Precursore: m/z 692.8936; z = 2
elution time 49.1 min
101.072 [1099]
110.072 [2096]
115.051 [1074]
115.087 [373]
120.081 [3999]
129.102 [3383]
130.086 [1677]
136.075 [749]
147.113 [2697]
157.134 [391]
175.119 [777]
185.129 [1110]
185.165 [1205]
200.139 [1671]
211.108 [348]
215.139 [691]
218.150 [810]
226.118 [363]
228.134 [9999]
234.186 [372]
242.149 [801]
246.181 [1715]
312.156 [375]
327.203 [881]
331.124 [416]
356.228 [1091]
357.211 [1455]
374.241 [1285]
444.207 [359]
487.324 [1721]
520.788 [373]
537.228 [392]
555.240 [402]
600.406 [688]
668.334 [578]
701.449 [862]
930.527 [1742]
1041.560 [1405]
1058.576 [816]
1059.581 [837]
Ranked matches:
1. (carb)-ALVQNDTLLQVK (almost certain, 99%)
PTMs: carbamylation on the N-terminus; Calculated mass: 1383.7722 Da; Protein match: Histone H1.10 (H1-10, Q92522); Species: Homo sapiens
Matched peaks: b2 at 228.134, y1-H2O at 129.102, y1 at 147.113, y8 at 930.527, y4 at 487.324, y2 at 246.181, y1-NH3 at 130.086, a2 at 200.139, y3-NH3 at 357.211, y9-NH3 at 1041.560, y3 at 374.241, imm Q at 101.072, y3-H2O at 356.228, b1 at 115.051, b3 at 327.203, y6 at 701.449, y9+i at 1059.581, y9 at 1058.576, internal LQ at 242.149, internal TL at 215.139, y5 at 600.406, internal NDT at 331.124, y9-H2O²⁺ at 520.788, internal NDTL at 444.207

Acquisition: This sample is of Homo sapiens origin. The protease used was trypsin. The spectra were recorded with HCD fragmentation.